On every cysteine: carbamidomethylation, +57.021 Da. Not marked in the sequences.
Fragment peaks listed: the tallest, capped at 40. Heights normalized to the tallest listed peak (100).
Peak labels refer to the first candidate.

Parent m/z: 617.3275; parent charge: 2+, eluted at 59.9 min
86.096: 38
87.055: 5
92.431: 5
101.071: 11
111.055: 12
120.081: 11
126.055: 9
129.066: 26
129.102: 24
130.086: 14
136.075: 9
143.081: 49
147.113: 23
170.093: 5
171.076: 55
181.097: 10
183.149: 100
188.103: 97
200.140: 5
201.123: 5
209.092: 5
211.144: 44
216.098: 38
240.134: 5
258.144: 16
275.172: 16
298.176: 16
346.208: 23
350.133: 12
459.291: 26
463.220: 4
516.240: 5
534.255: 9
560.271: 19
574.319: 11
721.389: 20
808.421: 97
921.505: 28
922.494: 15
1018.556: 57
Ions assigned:
ion	m/z
y1	147.113
y2	275.172
y3	346.208
y4	459.291
y5	574.319
y6	721.389
y7	808.421
y8	921.505
y9	1018.556
b2	216.098
y1-H2O	129.102
y1-NH3	130.086
y2-NH3	258.144
a1	87.055
a2	188.103
internal PL-CO	183.149
internal LS	201.123
internal PL	211.144
internal PLS	298.176
internal SFD	350.133
internal LSFD	463.220
internal PLSFD	560.271
L/I immonium	86.096
Q immonium	101.071
F immonium	120.081
Possible identities:
#1 NTPLSFDLAQK (prob. 0.99)
Modified residues: none | Elemental formula: C55H88N14O18 | Monoisotopic mass: 1232.6401 Da | Error: +0.3 ppm | Share of listed intensity explained: 77% | Bonds covered: 9 of 10 | Source protein: 5'-nucleotidase SurE (surE, O25584) | Residues: 138-148 | Species: Helicobacter pylori | Residues the ladder does not order: N1-T2

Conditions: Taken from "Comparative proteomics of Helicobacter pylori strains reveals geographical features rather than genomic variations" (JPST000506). Experimental condition: organism: Helicobacter pylori. Proteins were cut into peptides with trypsin.